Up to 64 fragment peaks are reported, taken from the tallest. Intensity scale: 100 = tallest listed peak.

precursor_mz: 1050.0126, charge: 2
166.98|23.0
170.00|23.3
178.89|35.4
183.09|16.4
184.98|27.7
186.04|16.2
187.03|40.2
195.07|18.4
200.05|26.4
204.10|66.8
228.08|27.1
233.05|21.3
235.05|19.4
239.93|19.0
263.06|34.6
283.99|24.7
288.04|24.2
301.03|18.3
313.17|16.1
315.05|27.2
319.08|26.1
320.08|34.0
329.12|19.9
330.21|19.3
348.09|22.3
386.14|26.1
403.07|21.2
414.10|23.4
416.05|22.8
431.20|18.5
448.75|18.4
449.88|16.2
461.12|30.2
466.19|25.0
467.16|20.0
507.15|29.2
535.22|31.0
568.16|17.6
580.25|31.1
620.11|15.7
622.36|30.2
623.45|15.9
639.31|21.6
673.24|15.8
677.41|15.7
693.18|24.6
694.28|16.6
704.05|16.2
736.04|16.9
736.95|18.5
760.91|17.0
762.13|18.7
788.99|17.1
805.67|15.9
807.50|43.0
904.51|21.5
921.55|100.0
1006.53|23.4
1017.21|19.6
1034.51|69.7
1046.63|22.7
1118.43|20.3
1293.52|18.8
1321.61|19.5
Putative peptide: LNIGHSNANITGEQALFDGQ [high, 99%]
Modifications: none
Share of listed intensity explained: 37%
Bonds covered: 11 of 19
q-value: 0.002
Neutral mass: 2098.011 Da
Cleavage: one end was not made by the enzyme
Residues whose order the peaks leave open: L1-N2, I3-H5, N7-A8, T11-E13, Q14-A15, G19-Q20
Peak assignments: 187.03 [y2-NH3] | 200.05 [a2] | 204.10 [y2] | 228.08 [b2] | 313.17 [a3] | 319.08 [y3] | 466.19 [y4] | 535.22 [b5] | 622.36 [b6] | 623.45 [b6 M+1] | 760.91 [b15^2] | 807.50 [b8] | 904.51 [b9-NH3] | 921.55 [b9] | 1006.53 [a10] | 1034.51 [b10] | 1321.61 [b13]

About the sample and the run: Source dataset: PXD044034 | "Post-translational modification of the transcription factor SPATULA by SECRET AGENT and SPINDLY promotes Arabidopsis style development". Sample: Arabidopsis thaliana. GFP-Trap immunoprecipitation of SPT–sYFP from inflorescence buds, SDS-PAGE, in-gel trypsin digestion; nanoLC-MS/MS on C18 (HSS T3) with Orbitrap Eclipse/Fusion, positive mode, DDA with HCD MS2 in ion trap. Conditions of this sample: material: inflorescence. Digested with trypsin. The peptide ions were fragmented by HCD. Fragment tolerance: 0.5 m/z.